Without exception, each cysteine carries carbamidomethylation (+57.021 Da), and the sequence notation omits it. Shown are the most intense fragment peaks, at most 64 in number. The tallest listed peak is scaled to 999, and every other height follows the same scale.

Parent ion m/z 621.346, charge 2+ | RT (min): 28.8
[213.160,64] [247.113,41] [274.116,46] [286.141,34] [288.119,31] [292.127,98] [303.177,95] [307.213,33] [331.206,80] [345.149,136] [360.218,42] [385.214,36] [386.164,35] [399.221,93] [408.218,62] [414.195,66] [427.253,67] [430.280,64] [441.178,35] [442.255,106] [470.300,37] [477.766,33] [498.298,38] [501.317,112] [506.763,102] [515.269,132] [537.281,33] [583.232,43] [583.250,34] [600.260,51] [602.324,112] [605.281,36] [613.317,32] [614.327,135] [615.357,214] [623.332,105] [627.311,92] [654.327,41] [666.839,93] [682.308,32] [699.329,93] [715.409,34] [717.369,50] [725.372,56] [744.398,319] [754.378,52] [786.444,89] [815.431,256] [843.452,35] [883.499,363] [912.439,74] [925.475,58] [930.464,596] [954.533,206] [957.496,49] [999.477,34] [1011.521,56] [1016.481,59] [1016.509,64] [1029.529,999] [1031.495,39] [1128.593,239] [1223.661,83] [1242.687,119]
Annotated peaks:
m/z 331.206: y(3) +VGR
m/z 430.280: y(4) +V
m/z 501.317: y(5) +A
m/z 615.357: y(6) +N
m/z 744.398: y(7) +E
m/z 815.431: y(8) +A
m/z 408.218: y(8)^2+
m/z 930.464: y(9) +D
m/z 1029.529: y(10) +V
m/z 515.269: y(10)^2+
m/z 1128.593: y(11) +V
m/z 213.160: b(2) +IV
m/z 427.253: b(4) +VD
m/z 498.298: b(5) +A
m/z 399.221: y(8)-H2O^2+
m/z 912.439: y(9)-H2O
m/z 1011.521: y(10)-H2O
m/z 506.763: y(10)-NH3^2+
m/z 470.300: a(5)
m/z 286.141: internal-VDA
m/z 386.164: internal-AENA
m/z 414.195: internal-ENAV
Likeliest peptide: IVVDAENAVVGR 99%
Modifications: none | Molecular formula: C53H92N16O18 | Share of listed intensity explained: 55% | Termini: one end was not made by the enzyme | Stretches of unproven order: V10-R12

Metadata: The sample under study is from Caulobacter vibrioides NA1000. Sample details: strain: NA1000; medium: PYE. Protease used: trypsin. Instrument: timsTOF Pro.